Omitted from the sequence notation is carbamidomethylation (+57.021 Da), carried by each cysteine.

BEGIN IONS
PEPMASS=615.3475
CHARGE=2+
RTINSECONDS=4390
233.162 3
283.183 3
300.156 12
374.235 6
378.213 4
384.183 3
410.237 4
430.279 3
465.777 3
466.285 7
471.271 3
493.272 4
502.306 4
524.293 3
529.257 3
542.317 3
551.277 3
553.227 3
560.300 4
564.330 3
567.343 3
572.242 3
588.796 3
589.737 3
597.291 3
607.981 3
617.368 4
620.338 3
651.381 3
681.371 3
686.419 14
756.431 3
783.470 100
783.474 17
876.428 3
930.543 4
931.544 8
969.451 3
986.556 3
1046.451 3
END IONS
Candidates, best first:
1. EGLFPALQNLK (50%)
2. EGLFPAIQNLK (50%)
Leucine and isoleucine cannot be told apart here.
Neutral mass: 1228.680 Da
Identified fragments, assuming the first:
ion	m/z
y3	374.235
y4	502.306
y6	686.419
y7	783.474
y8	930.543
y8²⁺	465.777
b3	300.156
y10-NH3²⁺	542.317

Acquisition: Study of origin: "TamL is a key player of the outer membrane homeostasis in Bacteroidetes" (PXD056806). The sample under study is from Flavobacterium johnsoniae. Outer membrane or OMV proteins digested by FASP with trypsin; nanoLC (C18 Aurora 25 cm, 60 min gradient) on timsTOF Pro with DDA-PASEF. Recorded for this sample: medium: CYE medium. For digestion, trypsin was used. The peptides were measured on timsTOF Pro.